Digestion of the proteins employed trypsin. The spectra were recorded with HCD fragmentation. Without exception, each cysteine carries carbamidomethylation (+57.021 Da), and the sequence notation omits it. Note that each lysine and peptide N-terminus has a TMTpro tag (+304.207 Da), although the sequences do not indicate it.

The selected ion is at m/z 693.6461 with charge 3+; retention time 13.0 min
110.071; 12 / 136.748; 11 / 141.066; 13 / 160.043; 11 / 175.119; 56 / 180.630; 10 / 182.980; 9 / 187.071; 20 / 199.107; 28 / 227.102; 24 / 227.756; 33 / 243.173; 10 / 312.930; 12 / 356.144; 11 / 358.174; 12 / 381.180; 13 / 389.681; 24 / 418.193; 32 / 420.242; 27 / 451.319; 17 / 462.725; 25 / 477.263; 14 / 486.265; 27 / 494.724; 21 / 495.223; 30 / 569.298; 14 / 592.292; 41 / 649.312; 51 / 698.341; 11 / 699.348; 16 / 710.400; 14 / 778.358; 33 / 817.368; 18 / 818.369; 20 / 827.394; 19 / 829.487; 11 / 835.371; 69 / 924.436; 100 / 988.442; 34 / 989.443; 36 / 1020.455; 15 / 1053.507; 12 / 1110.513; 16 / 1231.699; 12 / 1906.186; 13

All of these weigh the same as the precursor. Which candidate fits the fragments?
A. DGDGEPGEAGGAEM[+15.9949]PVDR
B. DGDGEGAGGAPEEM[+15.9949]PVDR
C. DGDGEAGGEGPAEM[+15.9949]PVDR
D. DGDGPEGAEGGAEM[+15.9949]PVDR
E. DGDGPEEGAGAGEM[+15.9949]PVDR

The answer is B.

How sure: 0.99
Fragment assignments: {"y1": 175.119, "int(PEE)": 356.144, "b1": 420.242, "y8-CH4SO++": 462.725, "b2": 477.263, "y4": 486.265, "y8++": 494.724, "b3": 592.292, "b4": 649.312, "b5": 778.358, "b6-H2O": 817.368, "y7-CH4SO": 827.394, "b6": 835.371, "y8": 988.442, "y8 isotope": 989.443, "b9": 1020.455}